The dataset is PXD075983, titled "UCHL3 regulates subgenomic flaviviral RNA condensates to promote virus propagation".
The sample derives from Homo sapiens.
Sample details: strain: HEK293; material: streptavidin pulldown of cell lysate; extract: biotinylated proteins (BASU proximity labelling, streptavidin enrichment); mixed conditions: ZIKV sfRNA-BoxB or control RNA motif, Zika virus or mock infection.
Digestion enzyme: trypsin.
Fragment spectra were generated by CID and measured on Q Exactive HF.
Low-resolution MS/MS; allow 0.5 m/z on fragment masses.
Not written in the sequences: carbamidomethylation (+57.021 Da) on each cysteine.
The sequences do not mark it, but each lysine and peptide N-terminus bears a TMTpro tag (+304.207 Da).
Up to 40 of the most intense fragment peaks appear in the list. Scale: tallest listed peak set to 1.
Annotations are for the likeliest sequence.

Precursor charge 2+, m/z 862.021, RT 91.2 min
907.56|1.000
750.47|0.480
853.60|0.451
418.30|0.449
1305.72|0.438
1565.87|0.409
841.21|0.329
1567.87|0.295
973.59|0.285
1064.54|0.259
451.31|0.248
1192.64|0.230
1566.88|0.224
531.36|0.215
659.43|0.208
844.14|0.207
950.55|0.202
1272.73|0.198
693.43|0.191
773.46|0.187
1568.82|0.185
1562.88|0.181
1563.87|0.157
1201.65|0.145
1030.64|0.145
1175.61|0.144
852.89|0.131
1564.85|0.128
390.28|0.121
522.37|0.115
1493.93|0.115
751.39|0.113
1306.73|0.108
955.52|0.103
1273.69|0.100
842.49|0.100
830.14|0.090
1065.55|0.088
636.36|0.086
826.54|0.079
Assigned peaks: 451.31 y1, 522.37 y2, 636.36 y3, 693.43 y4, 750.47 y5, 950.55 y7, 1064.54 y8, 1192.64 y9, 1305.72 y10, 418.30 b1, 531.36 b2, 659.43 b3, 773.46 b4, 973.59 b6, 1030.64 b7, 1201.65 b9, 1272.73 b10, 1175.61 y9-NH3, 842.49 b5-H2O, 955.52 b6-H2O, 390.28 a1, 852.89 precursor-H2O^2+, 751.39 y5 isotope, 1065.55 y8 isotope, 1273.69 b10 isotope, 1306.73 y10 isotope
Call: ILQNSLGGNAK
ID confidence: 0.99
Mods: only the fixed ones
Chemical formula: C63[13C]14H133N17[15N]4O22
Matched intensity: 57%
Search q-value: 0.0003
Organism: Homo sapiens
Measured neutral mass: 1722.027 Da
Residues whose order the peaks leave open: S5-L6